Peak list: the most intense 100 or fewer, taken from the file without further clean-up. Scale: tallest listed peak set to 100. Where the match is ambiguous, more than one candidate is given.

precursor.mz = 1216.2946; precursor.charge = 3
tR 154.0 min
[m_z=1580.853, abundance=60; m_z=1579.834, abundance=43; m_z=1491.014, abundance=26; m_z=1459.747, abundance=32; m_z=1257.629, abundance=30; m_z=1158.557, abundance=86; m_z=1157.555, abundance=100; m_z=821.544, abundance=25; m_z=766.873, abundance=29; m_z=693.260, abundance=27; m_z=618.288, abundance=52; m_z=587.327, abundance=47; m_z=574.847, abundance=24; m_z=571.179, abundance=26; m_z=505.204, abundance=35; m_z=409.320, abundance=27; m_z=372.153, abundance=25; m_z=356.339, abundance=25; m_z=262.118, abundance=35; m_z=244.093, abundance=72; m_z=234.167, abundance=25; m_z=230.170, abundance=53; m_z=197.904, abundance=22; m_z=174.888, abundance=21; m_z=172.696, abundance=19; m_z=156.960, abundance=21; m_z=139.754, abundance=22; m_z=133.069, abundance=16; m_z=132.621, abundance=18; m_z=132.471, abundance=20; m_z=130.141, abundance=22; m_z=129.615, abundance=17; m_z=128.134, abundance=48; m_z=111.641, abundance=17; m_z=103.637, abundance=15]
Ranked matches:
* DQFNLISFSGDATQWK(tmt)PLLVPASAEDVNQAR | 60%
Marked peaks: reporter ion = 128.134; reporter ion = 130.141; intact tag = 230.170; b2 = 244.093; b4 = 505.204; y5 = 587.327; b5 = 618.288; y11 = 1157.555; y11 iso1 = 1158.557; y15 = 1579.834

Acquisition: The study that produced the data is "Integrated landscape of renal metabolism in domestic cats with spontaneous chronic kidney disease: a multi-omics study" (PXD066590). Organism: Felis catus. Experimental condition: material: kidney medulla. The enzyme used for digestion was trypsin. Recorded on Orbitrap Fusion Lumos.